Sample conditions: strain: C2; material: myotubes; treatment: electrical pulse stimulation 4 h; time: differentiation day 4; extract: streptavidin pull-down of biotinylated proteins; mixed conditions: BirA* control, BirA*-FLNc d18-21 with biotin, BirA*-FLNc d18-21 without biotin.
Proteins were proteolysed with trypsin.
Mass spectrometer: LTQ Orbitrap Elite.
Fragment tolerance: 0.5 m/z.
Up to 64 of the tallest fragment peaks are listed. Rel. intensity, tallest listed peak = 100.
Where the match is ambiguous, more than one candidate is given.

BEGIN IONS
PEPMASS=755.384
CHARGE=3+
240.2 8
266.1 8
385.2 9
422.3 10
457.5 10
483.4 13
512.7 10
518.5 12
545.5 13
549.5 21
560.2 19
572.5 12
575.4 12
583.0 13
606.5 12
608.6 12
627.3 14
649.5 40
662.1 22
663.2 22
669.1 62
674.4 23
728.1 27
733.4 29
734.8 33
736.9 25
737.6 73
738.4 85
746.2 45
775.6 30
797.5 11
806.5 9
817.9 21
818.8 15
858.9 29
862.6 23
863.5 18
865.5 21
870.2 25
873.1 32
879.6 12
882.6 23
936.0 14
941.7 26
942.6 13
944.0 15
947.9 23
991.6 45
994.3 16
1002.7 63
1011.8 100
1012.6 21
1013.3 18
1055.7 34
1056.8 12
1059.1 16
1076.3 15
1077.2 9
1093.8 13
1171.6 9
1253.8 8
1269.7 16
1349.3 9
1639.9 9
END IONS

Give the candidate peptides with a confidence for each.
LEEEEK(+8)VVEEEK(+8)QEHVEK(+8) (99%)

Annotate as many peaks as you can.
{"649.5": "y5", "457.5": "y7^2", "1171.6": "y9", "817.9": "y13^2", "882.6": "y14^2", "1011.8": "y16^2", "1076.3": "y17^2", "865.5": "b7", "873.1": "b14^2", "941.7": "b15^2", "1055.7": "b17^2", "266.1": "y2-18", "1002.7": "y16-18^2", "738.4": "a6"}

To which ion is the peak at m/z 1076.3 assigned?
It is y17^2 at m/z 1076.3: the last 17 residues (EEEEKVVEEEKQEHVEK), charge 2+.